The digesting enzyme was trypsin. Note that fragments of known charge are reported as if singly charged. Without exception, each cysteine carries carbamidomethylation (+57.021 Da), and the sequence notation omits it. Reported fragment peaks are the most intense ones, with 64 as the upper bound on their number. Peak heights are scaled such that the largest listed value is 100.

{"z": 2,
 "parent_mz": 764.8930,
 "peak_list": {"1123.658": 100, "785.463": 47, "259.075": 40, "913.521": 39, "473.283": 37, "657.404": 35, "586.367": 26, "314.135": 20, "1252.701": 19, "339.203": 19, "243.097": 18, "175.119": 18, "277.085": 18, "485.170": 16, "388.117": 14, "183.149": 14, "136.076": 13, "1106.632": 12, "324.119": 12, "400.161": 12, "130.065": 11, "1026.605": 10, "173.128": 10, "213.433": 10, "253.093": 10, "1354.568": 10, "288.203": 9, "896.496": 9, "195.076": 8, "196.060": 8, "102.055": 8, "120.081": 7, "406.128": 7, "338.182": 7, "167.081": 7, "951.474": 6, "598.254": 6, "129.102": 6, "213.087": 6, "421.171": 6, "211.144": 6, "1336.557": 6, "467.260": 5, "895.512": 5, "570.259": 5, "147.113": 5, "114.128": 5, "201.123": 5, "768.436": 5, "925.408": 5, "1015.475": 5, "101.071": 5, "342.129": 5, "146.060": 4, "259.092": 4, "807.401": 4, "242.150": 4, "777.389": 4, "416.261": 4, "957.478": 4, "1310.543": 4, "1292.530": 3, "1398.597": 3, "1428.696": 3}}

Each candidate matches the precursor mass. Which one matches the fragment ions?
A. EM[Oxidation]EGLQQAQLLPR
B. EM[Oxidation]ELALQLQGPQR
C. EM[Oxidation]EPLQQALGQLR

C, peptide EM[Oxidation]EPLQQALGQLR. Series b and y, matched ions: 5 for A, 5 for B and 13 for C.

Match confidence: 99%
Peak identities:
175.119	y1
288.203	y2
416.261	y3
473.283	y4
586.367	y5
657.404	y6
785.463	y7
913.521	y8
1026.605	y9
1123.658	y10
1252.701	y11
277.085	b2
406.128	b3
768.436	y7-NH3
896.496	y8-NH3
1106.632	y10-NH3
213.087	b2-CH4SO
259.075	b2-H2O
342.129	b3-CH4SO
388.117	b3-H2O
485.170	b4-H2O
598.254	b5-H2O
925.408	b8-H2O
102.055	a1
183.149	int. PL-CO
211.144	int. PL
242.150	int. LQ
339.203	int. PLQ
467.260	int. PLQQ
101.071	imm. Q